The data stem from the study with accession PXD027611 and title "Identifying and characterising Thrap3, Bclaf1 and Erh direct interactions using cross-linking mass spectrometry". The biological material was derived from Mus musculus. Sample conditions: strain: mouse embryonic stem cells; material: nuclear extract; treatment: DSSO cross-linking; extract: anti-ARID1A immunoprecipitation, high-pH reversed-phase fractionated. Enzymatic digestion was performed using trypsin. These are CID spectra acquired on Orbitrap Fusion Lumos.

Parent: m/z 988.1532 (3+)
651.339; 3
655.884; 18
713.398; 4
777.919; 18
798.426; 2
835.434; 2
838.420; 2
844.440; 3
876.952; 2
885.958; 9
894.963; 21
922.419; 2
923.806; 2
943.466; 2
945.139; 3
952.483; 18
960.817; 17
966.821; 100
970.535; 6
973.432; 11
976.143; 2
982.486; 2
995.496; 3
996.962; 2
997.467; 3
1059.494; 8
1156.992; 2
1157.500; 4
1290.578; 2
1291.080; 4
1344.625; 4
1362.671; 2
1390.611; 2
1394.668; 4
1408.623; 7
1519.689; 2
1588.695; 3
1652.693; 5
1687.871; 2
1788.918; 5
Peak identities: 970.535 is y9 | 655.884 is y12++ +LAR | 713.398 is y13++ +D | 777.919 is y14++ +E | 835.434 is y15++ +D | 952.483 is y17++ +SF | 945.139 is y25+++ | 1059.494 is b9 | 1408.623 is b12 +SFD | 1652.693 is b14 +ED | 996.962 is b17++ +LAR | 1394.668 is b25++ | 995.496 is b9-CH4SO | 1344.625 is b12-CH4SO | 1390.611 is b12-H2O | 1588.695 is b14-CH4SO | 966.821 is parent-CH4SO+++ | 982.486 is parent-NH3+++ | 997.467 is b17++ iso1
ID: EAQVNVRM[Oxidation]DSFDEDLARPSGLLAQER
Confidence: strong
Calculated mass: 2961.4250 Da
Intensity explained: 68%
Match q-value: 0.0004
Source protein: Thyroid hormone receptor-associated protein 3 (Thrap3, Q569Z6)
Residues: 563-588
Observed mass: 2961.438 Da
Order not fixed by the main ion series: A2-D9, S10-F11, L15-R17, P18-E25